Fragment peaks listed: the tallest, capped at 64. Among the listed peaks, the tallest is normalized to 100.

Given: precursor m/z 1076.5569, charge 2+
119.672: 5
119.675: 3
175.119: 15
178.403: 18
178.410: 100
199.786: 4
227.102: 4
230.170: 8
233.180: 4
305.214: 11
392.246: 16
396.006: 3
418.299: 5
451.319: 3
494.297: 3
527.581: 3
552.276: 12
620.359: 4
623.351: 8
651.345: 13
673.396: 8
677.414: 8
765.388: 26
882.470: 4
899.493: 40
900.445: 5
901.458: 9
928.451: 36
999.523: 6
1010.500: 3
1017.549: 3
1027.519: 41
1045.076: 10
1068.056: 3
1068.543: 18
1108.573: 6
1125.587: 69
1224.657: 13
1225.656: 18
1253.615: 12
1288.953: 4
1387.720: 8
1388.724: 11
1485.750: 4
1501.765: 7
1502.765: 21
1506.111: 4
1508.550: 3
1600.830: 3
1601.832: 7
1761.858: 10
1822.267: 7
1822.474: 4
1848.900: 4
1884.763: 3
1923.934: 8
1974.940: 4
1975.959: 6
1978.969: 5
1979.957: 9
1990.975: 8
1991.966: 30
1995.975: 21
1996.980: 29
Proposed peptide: [+304.2071]-SC[+57.0215]VNYVPEPENSALLR
Probability: 99%
Modified residues: a TMTpro tag on the N-terminus and carbamidomethylation on C2
Chemical formula: C87[13C]7H151N23[15N]2O30S
Calculated monoisotopic mass: 2151.0955 Da
Precursor mass error: +1.7 ppm
From protein: 26S proteasome non-ATPase regulatory subunit 2 (PSMD2, Q13200)
Organism: Homo sapiens
Peak assignments: 175.119 = y1, 673.396 = y6, 899.493 = y8, 1125.587 = y10, 1224.657 = y11, 1387.720 = y12, 1501.765 = y13, 1600.830 = y14, 392.246 = b1, 552.276 = b2, 651.345 = b3, 765.388 = b4, 928.451 = b5, 1027.519 = b6, 1253.615 = b8, 882.470 = y8-NH3, 1010.500 = b6-NH3, 623.351 = a3, 999.523 = a6, 227.102 = int PE, 305.214 = whole tag, 1225.656 = y11 13C, 1388.724 = y12 13C

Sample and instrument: The biological source of the sample is Homo sapiens. Recorded for this sample: strain: HCT116; material: cell lysate; extract: soluble fraction after 48-58 °C heat gradient; multiplexed treatments: water control, O-acetyl-ADP-ribose, ADP-ribose, nicotinamide, NAD, AMP (1 mM each). Cleavage enzyme: trypsin. Note that the data were acquired on Orbitrap Fusion Lumos with HCD fragmentation.